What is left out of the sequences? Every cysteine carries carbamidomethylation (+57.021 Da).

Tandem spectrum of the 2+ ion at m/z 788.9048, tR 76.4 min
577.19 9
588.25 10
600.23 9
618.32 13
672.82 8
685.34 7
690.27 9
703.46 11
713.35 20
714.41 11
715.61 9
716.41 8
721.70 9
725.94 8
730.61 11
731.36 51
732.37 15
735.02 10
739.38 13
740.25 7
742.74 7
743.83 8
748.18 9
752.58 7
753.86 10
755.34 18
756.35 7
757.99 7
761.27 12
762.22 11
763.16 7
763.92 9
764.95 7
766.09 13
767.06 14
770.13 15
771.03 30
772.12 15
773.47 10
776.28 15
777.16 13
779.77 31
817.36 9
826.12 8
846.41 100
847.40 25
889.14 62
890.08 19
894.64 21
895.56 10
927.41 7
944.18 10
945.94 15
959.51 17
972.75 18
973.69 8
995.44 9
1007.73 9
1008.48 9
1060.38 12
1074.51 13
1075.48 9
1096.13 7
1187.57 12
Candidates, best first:
  FLELDIPMENLSR - 99%
Calculated mass: 1575.7967 Da; Precursor error: -1.0 ppm; Intensity explained: 33%; Backbone bonds with an ion: 3 of 12; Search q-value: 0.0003
Marked peaks:
| m/z | ion |
|---|---|
| 846.41 | y7 |
| 1074.51 | y9 |
| 1187.57 | y10 |
| 731.36 | b6 |
| 713.35 | b6-H2O |
| 600.23 | b5-H2O or y5-H2O |
| 618.32 | y5 or b5 |
| 959.51 | y8 or b8 |
| 779.77 | p-H2O(2+) |
| 714.41 | b6-H2O isotope |
| 847.40 | y7 isotope |
| 1075.48 | y9 isotope |

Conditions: For digestion, trypsin was used. Precursor fragmentation: CID. Fragment masses are of low resolution, good to about 0.5 m/z.